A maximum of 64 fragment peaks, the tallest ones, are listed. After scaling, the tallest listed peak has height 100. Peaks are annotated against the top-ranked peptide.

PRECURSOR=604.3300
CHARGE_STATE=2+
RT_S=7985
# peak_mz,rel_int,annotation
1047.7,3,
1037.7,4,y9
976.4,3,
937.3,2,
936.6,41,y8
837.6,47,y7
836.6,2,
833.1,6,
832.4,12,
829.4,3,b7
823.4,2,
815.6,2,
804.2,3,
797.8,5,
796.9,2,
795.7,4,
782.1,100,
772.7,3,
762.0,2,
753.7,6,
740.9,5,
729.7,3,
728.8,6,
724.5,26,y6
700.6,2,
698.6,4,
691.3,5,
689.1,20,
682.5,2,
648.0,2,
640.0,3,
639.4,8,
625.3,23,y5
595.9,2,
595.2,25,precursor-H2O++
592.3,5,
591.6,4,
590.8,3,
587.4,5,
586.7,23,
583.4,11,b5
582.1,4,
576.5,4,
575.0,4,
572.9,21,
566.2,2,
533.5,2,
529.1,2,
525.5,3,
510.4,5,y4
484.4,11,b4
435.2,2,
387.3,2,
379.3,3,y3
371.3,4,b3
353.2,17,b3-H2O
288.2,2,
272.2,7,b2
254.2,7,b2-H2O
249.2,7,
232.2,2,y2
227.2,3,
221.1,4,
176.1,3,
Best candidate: [+57.0215]-LTVLVDMFGR (0.80)

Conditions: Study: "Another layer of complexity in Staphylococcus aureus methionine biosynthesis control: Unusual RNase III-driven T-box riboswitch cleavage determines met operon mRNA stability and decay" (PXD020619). Source organism: Staphylococcus aureus subsp. aureus str. Newman. Sample conditions: strain: Newman; material: cells; medium: chemically defined medium without methionine; treatment: methionine addition after methionine deprivation; dose: 10 mM methionine; time: 240 min after methionine addition; method: Orbitrap Elite, label-free. Proteolysis was carried out with trypsin. How were the ions fragmented? By CID. Fragments were measured at unit resolution, so match them within 0.5 m/z.